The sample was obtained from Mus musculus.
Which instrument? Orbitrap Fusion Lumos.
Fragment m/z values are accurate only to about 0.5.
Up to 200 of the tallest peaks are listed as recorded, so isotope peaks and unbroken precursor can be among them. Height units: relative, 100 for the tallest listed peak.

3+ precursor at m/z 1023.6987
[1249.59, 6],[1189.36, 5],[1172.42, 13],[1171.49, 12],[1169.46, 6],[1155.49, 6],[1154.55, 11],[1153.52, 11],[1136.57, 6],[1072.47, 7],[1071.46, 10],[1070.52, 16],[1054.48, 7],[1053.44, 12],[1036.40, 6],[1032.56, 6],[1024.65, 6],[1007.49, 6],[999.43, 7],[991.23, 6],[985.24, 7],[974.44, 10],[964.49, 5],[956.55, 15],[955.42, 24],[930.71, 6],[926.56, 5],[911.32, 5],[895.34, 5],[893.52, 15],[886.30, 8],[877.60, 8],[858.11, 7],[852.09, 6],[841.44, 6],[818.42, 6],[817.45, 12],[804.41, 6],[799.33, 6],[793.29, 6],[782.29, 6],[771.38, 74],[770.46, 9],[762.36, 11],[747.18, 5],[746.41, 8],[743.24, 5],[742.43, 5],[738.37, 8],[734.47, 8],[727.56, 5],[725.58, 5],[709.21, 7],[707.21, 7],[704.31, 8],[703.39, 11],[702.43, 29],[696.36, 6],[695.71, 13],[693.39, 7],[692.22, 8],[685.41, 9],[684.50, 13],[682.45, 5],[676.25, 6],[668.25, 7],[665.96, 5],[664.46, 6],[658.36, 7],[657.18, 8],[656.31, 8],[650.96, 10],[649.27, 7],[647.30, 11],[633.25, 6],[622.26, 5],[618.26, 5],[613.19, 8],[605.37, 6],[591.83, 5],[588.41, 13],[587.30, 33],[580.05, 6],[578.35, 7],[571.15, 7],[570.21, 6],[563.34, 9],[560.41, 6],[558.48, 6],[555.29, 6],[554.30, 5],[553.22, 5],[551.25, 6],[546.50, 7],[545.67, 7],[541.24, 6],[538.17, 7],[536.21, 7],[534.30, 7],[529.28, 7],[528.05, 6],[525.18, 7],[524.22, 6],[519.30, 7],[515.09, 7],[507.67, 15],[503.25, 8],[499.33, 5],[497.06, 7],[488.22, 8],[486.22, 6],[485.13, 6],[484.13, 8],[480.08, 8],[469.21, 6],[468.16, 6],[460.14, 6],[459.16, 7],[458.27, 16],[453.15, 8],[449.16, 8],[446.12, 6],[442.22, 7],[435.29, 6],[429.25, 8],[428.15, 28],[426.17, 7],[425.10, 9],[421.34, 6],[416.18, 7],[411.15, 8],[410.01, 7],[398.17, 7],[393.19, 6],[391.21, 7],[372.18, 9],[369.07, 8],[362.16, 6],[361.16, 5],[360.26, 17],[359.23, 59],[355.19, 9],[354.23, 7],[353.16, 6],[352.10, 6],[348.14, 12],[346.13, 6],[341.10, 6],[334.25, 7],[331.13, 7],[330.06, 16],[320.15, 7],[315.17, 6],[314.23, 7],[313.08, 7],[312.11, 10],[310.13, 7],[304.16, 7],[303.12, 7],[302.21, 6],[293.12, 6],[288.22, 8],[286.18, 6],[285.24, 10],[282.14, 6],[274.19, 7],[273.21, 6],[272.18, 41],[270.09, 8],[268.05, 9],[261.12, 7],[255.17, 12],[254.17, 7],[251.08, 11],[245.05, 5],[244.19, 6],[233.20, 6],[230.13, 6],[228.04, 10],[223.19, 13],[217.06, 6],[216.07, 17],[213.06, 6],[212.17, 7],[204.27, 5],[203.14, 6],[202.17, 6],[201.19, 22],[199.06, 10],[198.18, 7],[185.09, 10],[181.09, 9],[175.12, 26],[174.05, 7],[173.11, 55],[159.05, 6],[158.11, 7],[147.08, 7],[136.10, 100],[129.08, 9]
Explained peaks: y1 +R = 175.12; y2 +P = 272.18; y3 +S = 359.23; y4 +V = 458.27; y5 +E = 587.30; y6 +D = 702.43; y7 +D = 817.45; y9 +S(ph)S = 1071.46; b2 +SI = 201.19; b3 +S = 288.22; b4 +Q = 416.18; b5 +S = 503.25; b7 +S(ph)T = 771.38; b8 +D = 886.30; b15^2 = 770.46; y2-NH3 = 255.17; y9-H2O = 1053.44; b3-H2O = 270.09; b9-H2O = 955.42; b17-H3PO4^2 = 893.52; a2 = 173.11; immonium Y = 136.10; y3 M+1 = 360.26; y4 M+1 = 459.16; y5 M+1 = 588.41; y6 M+1 = 703.39; y7 M+1 = 818.42; b9-H2O M+1 = 956.55; y9-H2O M+1 = 1054.48; y9 M+1 = 1072.47
Interpretation: SISQSS(ph)TDSYSSAASYT(ph)DS(ph)SDDEVSPR
Est. probability: 0.30
Other contenders: SISQSS(ph)TDSYSSAASYT(ph)DSS(ph)DDEVSPR (0.25); SISQSS(ph)TDS(ph)YSSAASYT(ph)DSSDDEVSPR (0.10); SISQSS(ph)TDSYSS(ph)AASYT(ph)DSSDDEVSPR (0.05); another sequence or form (0.30)
The site of the modification is ambiguous.